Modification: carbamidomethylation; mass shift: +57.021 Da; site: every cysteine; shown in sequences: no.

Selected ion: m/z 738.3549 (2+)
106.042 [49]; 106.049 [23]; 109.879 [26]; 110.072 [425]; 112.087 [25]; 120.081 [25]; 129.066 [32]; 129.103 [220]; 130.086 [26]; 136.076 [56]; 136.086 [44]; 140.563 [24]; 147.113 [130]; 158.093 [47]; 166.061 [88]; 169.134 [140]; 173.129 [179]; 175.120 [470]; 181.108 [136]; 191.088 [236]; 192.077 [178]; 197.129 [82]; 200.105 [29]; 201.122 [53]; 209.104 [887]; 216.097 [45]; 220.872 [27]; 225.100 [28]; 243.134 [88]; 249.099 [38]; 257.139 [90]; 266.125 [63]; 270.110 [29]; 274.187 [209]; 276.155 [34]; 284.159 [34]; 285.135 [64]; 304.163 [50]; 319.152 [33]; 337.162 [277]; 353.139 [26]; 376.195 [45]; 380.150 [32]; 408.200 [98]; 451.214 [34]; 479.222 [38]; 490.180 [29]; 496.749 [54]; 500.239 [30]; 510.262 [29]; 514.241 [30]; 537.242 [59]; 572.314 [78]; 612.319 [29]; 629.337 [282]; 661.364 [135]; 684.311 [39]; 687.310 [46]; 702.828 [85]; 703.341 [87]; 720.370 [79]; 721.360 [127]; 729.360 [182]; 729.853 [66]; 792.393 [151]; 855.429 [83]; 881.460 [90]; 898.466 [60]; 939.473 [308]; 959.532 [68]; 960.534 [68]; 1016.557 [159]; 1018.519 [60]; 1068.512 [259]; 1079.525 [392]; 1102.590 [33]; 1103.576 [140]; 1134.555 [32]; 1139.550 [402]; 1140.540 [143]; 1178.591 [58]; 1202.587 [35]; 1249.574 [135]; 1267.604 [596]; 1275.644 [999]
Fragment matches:
mz,ion
110.072,immonium H
112.087,immonium R-NH3
120.081,immonium F
136.076,immonium Y
158.093,y1-NH3
169.134,internal-PV-CO
175.120,y1
181.108,a2
197.129,internal-PV
200.105,internal-QA
209.104,b2
266.125,internal-HQ
284.159,internal-PVS
319.152,b3-H2O
337.162,b3
376.195,y4
408.200,b4
537.242,b5
572.314,y6
629.337,y7
684.311,b6
792.393,y8
939.473,y9
1068.512,y10
1139.550,y11
1267.604,y12
Match: AHQAEFYGPVSGGR
Posterior probability: 0.99
Modified residues: none
Calculated mass: 1474.6953 Da
Precursor error: -0.1 ppm
Share of listed intensity explained: 47%
Backbone bonds with an ion: 9 of 13
Protein's organism: Streptomyces rimosus
Observed mass: 1474.695 Da
Order not fixed by the main ion series: A1-H2, P9-V10, S11-G13

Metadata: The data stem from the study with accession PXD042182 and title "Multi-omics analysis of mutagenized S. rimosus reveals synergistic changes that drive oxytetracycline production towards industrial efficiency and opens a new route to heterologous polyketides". The material is from Streptomyces rimosus subsp. rimosus. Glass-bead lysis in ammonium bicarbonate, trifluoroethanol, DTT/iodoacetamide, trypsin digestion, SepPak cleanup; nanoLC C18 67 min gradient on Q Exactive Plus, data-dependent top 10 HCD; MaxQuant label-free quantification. Sample details: material: cells. The peptides come from proteins digested with trypsin. Fragments with a clear isotope pattern were recalculated as singly charged ions.